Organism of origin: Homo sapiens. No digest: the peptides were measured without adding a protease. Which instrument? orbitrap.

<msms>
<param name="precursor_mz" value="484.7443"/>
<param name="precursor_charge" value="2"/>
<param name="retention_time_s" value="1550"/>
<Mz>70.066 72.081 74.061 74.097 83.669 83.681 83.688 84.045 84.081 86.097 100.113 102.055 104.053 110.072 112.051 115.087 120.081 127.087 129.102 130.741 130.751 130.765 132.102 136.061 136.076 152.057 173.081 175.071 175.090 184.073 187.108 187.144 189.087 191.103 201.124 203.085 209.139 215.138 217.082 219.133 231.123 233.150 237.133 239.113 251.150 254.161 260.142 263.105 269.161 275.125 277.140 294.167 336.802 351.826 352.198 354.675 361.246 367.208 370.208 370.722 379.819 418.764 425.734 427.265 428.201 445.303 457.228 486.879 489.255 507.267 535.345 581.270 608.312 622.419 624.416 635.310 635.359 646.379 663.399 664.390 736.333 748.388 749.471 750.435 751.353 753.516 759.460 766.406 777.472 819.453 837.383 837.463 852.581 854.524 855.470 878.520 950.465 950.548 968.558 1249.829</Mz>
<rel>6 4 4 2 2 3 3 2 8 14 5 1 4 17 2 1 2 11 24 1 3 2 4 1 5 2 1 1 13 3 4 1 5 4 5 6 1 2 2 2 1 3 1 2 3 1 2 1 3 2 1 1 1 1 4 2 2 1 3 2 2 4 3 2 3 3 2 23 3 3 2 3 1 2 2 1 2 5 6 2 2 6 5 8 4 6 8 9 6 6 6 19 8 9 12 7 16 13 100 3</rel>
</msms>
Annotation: [(132.102, "y1 +L"), (233.150, "y2 +T"), (370.208, "y3 +H"), (507.267, "y4 +H"), (635.359, "y5 +K"), (766.406, "y6 +M"), (203.085, "b2 +AM"), (736.333, "b6"), (837.383, "b7 +T"), (215.138, "y2-18"), (352.198, "y3-18"), (489.255, "y4-18"), (748.388, "y6-18"), (581.270, "b5-18"), (175.090, "a2"), (74.061, "immonium T"), (84.081, "immonium K-17"), (86.097, "immonium L/I"), (104.053, "immonium M"), (110.072, "immonium H")]
Top hit: AMMKHHTL (firm, 99%)
PTMs: none; Molecular formula: C41H69N13O10S2; Theoretical neutral mass: 967.4732 Da; Precursor mass error: +0.9 ppm; Intensity explained: 21%; Bonds covered: 6 of 7; Protein: Protein AAR2 homolog (AAR2, Q9Y312)